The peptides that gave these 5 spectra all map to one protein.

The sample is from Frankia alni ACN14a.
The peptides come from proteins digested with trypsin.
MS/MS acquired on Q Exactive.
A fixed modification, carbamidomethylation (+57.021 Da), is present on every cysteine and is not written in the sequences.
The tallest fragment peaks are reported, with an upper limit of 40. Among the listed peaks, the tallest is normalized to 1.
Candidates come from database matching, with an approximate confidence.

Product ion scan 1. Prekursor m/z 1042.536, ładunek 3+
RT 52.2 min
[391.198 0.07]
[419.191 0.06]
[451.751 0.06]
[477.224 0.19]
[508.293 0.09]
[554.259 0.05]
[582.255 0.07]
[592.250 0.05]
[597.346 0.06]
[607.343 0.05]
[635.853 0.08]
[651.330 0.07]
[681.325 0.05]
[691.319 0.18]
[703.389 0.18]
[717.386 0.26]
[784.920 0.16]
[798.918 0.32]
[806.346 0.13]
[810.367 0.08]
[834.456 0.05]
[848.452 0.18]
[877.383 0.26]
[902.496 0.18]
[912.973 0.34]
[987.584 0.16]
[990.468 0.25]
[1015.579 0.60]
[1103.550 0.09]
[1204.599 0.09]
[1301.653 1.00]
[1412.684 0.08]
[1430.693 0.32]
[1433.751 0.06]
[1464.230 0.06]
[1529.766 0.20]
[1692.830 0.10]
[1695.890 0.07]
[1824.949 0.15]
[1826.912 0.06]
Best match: VVAGGGRPAHLPTGYYVEPTLLADVDNGMR
Confidence: confident
Annotation: 419.19: int(PTGY), 451.75: b10++, 477.22: y4, 508.29: b11++, 582.26: int(PTGYY), 592.25: y5, 597.35: b7, 607.34: b13++, 635.85: b14++, 651.33: y12++, 681.33: int(PTGYYV), 691.32: y6, 717.39: b15++, 798.92: b16++, 806.35: y7, 848.45: b17++, 877.38: y8, 902.50: b10, 912.97: b18++, 987.58: a11, 990.47: y9, 1015.58: b11, 1103.55: y10, 1204.60: y11, 1301.65: y12, 1412.68: y13-H2O, 1430.69: y13, 1464.23: y28++, 1529.77: y14, 1692.83: y15, 1695.89: b17, 1824.95: b18

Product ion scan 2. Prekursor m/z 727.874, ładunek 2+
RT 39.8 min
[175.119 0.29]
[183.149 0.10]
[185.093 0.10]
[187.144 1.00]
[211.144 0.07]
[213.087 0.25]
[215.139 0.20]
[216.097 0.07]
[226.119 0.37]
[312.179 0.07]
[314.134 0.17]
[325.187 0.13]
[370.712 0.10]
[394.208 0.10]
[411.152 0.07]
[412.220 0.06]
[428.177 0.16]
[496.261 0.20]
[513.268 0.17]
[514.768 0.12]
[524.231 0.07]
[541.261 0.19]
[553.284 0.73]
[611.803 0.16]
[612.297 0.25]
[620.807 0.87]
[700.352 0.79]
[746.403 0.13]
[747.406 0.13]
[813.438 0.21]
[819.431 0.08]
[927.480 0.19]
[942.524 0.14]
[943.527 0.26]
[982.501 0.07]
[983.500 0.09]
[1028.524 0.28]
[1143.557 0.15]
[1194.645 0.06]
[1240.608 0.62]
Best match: TLPDTNLFGPSHR
Confidence: confident
Annotation: 175.12: y1, 183.15: int(LP-CO), 185.09: int(PS), 187.14: a2, 211.14: int(LP), 213.09: int(PD), 215.14: b2, 216.10: int(TN), 312.18: y2, 314.13: int(PDT), 428.18: int(PDTN), 496.26: y4, 514.77: y9++, 541.26: int(PDTNL), 553.28: y5, 611.80: y11-H2O++, 612.30: y11-NH3++, 620.81: y11++, 700.35: y6, 813.44: y7, 927.48: y8, 1028.52: y9, 1240.61: y11

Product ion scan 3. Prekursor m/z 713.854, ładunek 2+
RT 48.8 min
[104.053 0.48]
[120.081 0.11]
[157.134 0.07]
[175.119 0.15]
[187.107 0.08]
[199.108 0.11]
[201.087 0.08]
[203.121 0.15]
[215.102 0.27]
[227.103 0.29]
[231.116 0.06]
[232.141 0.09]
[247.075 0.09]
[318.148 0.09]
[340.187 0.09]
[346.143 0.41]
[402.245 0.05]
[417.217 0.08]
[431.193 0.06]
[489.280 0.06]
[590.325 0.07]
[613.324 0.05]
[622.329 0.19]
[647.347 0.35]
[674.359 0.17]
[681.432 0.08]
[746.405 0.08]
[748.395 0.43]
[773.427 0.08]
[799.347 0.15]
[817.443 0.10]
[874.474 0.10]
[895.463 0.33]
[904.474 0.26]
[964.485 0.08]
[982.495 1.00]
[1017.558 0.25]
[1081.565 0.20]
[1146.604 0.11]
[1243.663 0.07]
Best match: VDMVSFTGSTGIGR
Confidence: confident
Annotation: 104.05: imm. M, 120.08: imm. F, 175.12: y1, 187.11: a2, 203.12: int(MV-CO), 215.10: b2, 231.12: int(MV), 232.14: y2, 247.08: int(DM), 318.15: a3, 346.14: b3, 402.25: y4, 590.33: y6, 647.35: y7, 748.40: y8, 895.46: y9, 964.49: y10-H2O, 982.50: y10, 1081.57: y11

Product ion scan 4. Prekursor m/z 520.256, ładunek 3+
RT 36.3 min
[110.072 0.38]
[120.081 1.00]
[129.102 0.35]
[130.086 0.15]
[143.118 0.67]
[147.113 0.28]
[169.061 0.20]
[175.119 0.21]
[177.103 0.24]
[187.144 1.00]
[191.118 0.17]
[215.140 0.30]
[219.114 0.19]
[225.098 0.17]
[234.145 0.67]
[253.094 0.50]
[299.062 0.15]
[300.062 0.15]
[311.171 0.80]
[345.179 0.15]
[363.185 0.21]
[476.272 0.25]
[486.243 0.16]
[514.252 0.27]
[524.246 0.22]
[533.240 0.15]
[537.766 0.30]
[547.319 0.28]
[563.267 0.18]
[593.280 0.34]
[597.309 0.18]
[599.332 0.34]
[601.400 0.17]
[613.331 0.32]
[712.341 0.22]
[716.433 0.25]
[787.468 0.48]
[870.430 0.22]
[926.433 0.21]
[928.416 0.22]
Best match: QGGIEGFEQHLESK
Confidence: confident
Annotation: 110.07: imm. H, 120.08: imm. F, 129.10: y1-H2O, 130.09: y1-NH3, 147.11: y1, 169.06: b2-NH3, 225.10: b3-H2O, 234.15: y2, 345.18: y3-H2O, 363.19: y3, 476.27: y4, 514.25: parent-H2O+++, 524.25: b6-H2O, 533.24: b10-H2O++, 537.77: y9++, 593.28: y10-H2O++, 613.33: y5, 870.43: y7, 928.42: b9-H2O

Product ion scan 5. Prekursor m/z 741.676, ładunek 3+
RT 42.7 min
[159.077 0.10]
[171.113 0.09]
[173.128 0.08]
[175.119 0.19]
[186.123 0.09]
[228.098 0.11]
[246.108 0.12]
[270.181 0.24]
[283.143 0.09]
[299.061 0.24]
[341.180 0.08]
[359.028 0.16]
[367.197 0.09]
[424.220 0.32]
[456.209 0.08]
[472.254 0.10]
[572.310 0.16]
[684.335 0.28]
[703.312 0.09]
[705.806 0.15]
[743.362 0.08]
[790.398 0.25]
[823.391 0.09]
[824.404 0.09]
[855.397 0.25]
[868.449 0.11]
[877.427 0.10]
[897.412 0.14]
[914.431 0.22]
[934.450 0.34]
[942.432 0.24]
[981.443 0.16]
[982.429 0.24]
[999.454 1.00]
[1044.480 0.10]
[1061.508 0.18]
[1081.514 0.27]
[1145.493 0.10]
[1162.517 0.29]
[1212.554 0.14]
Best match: TGSINVNGGNFYGSNGPYGGYK
Confidence: confident
Annotation: 159.08: b2, 228.10: b3-H2O, 246.11: b3, 341.18: b4-H2O, 367.20: y3, 424.22: y4, 456.21: b5-NH3, 572.31: b6, 684.34: y6, 703.31: y13-H2O++, 743.36: b8, 855.40: y8, 897.41: b10-NH3, 914.43: b10, 942.43: y9, 981.44: y10-H2O, 982.43: y10-NH3, 999.45: y10, 1044.48: b11-NH3, 1061.51: b11, 1145.49: y11-NH3, 1162.52: y11
Another precursor seems to contribute: IGVMFGSPETTTGGK [z=2] - 171.11: b2, 270.18: b3, 790.40: y8, 877.43: y9, 934.45: y10, 1081.51: y11, 1212.55: y12

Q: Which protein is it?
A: Aldehyde dehydrogenase (FRAAL0315, Q0RTV7).

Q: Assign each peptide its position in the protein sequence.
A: TLPDTNLFGPSHR (137-149), VDMVSFTGSTGIGR (236-249), VVAGGGRPAHLPTGYYVEPTLLADVDNGMR (364-393), TGSINVNGGNFYGSNGPYGGYK (447-468), QGGIEGFEQHLESK (475-488).

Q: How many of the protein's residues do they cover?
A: The covered part amounts to 93 of 494 residues (19%).